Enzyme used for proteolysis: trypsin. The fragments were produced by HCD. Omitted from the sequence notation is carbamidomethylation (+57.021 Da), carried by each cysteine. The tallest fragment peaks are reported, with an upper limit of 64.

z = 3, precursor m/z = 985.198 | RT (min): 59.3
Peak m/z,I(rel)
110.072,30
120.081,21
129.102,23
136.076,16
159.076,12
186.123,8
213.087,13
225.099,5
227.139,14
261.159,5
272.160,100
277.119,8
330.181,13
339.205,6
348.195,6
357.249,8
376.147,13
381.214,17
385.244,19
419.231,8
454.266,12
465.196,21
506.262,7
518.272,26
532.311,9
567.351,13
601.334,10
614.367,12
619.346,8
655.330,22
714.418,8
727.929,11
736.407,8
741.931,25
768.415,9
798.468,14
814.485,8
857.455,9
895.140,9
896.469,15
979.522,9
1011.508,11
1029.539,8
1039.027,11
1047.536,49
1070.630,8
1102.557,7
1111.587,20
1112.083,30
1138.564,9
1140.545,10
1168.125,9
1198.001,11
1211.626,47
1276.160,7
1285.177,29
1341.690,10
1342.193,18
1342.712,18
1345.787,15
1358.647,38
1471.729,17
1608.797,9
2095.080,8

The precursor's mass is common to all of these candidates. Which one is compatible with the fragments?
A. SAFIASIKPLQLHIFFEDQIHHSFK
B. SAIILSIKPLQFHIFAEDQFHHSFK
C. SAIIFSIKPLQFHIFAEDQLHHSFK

C
b and y ion matches: 11 for A, 8 for B and 25 for C.

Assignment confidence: 99%
Ion assignments: 272.16 b3, 1047.54 y17++, 1211.63 y20++, 1358.65 y11, 110.07 H immonium, 1112.08 y18++ 13C, 1285.18 y21++, 518.27 y4, 741.93 b13++, 129.10 y1-H2O, 655.33 y5, 120.08 F immonium, 1111.59 y18++, 385.24 b4, 1471.73 y12, 381.21 y3, 1345.79 b12, 896.47 y7, 798.47 b14++, 330.18 internal IFS-H2O, 159.08 b2, 1039.03 y17-NH3++, 1011.51 y8, 1140.55 y9, 601.33 b6-H2O, 768.42 y6, 532.31 b5, 1608.80 y13, 979.52 p-NH3+++, 1168.13 y19++, 714.42 b7-H2O, 1029.54 b18++, 619.35 b6, 357.25 a4, 1276.16 y21-H2O++, 1102.56 y18-H2O++, 506.26 y8++, 348.20 internal IFS, 339.21 internal PLQ, 225.10 internal HS, 261.16 internal IF